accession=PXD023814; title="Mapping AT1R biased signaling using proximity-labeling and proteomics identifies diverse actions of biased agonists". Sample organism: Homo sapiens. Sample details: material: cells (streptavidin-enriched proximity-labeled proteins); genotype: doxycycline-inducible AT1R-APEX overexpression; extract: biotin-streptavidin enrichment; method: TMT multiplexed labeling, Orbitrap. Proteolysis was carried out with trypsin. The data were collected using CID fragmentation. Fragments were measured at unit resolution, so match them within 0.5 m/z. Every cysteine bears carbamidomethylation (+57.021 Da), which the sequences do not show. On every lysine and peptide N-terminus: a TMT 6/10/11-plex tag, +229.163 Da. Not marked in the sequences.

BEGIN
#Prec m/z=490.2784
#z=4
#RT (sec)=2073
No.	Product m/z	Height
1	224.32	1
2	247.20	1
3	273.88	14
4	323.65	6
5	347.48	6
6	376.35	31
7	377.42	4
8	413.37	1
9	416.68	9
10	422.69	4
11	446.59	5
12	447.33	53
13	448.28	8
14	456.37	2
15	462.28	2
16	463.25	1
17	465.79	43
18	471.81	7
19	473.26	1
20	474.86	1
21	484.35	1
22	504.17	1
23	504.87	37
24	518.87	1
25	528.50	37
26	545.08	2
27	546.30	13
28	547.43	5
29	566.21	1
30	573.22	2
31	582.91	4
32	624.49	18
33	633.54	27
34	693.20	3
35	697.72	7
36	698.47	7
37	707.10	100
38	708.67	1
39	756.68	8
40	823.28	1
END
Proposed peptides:
* CLHPLANETFVAK [0.98]
PTMs: only the fixed ones
Matched intensity: 62%
Bonds covered: 5 of 12
From protein: Four and a half LIM domains protein 1 (FHL1, Q13642)
Stretches of unproven order: C1-E8
Peak assignments:
707.10: b10(2+)
447.33: y2
376.35: y1
633.54: b9(2+)
624.49: b9-H2O(2+)
273.88: y3(2+)
546.30: y3
416.68: b5-H2O(2+)
756.68: b11(2+)
448.28: y2 iso1
347.48: y4(2+)
547.43: y3 iso1
582.91: b8(2+)
377.42: y1 iso1